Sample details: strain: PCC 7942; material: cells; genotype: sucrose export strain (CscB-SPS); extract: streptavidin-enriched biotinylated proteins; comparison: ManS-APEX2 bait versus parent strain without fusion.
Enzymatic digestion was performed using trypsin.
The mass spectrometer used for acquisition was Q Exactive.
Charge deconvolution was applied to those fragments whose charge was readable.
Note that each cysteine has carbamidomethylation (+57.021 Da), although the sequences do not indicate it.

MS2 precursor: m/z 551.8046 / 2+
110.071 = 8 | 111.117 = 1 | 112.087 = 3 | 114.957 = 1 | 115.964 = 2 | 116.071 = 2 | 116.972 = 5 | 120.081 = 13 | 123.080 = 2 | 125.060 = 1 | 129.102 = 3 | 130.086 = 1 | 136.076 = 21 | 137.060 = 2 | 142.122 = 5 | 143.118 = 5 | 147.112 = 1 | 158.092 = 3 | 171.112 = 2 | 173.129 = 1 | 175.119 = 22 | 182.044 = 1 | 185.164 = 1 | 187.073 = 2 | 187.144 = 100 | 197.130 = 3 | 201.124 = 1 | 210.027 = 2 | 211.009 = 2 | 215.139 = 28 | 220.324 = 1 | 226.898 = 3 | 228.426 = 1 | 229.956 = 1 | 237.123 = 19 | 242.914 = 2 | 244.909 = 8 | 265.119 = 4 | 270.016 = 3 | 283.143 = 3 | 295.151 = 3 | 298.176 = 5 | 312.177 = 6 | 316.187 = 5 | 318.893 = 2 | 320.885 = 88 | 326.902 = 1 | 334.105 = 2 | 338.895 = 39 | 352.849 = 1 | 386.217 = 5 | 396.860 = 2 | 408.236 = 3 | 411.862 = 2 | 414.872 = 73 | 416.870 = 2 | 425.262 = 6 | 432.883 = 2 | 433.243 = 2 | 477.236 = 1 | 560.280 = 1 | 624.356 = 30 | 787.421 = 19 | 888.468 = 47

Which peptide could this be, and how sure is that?
TLTYAQLHR, 99%

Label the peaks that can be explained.
110.07,H immonium
112.09,R-NH3 immonium
136.08,Y immonium
158.09,y1-NH3
175.12,y1
187.14,a2
197.13,b2-H2O
215.14,b2
237.12,int(TY-CO)
265.12,int(TY)
295.15,y2-NH3
298.18,b3-H2O
312.18,y2
316.19,b3
408.24,y3-NH3
425.26,y3
624.36,y5
787.42,y6
888.47,y7